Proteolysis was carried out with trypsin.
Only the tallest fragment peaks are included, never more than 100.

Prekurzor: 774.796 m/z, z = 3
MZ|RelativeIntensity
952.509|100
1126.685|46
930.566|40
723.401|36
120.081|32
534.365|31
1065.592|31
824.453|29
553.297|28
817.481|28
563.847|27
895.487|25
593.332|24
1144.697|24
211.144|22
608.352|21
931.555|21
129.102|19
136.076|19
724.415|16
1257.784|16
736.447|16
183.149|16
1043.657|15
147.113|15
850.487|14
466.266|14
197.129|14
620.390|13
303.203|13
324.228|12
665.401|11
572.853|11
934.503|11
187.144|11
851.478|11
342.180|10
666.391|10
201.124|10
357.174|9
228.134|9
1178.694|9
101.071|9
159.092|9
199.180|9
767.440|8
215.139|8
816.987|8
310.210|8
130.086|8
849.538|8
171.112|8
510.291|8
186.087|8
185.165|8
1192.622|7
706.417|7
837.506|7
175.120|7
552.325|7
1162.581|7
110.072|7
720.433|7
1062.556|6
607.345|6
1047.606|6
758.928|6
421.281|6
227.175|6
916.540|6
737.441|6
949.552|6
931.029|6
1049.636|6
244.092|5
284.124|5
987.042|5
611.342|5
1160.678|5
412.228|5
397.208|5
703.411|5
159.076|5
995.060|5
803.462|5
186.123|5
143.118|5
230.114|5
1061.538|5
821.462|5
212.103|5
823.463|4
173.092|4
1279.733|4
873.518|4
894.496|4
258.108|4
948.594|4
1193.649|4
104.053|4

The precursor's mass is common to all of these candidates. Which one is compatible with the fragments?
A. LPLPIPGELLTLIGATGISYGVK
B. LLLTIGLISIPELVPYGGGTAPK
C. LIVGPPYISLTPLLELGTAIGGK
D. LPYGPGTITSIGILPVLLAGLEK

A

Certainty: 99%
Peaks accounted for:
y10+ 952.509
b11-H2O+ 1126.685
b9+ 930.566
y7+ 723.401
b5+ 534.365
y11+ 1065.592
y8+ 824.453
y5+ 553.297
b8+ 817.481
y9+ 895.487
b11+ 1144.697
b2+ 211.144
y1-H2O+ 129.102
imm. Y 136.076
b12+ 1257.784
a2+ 183.149
b10+ 1043.657
y1+ 147.113
y4+ 466.266
int LT-H2O 197.129
y3+ 303.203
b3+ 324.228
y10-H2O+ 934.503
int LT-CO 187.144
int IS 201.124
int LL-CO 199.180
int LT 215.139
y1-NH3+ 130.086
int IG 171.112
int PGELL 510.291
int PIPGEL 607.345
y21-H2O++ 1047.606
b4+ 421.281
int LL 227.175
int PGE 284.124
int PGELLT 611.342
int IPGE 397.208
int IG-CO 143.118
int GAT 230.114
int GAT-H2O 212.103
int AT 173.092
y13+ 1279.733
Probable co-eluting peptide: ASPPFPLIANVQDLVQEVQTVLKPVHQK (4+), giving b2+ 159.076, y3+ 412.228, y5+ 608.352, y6+ 736.447, y8+ 948.594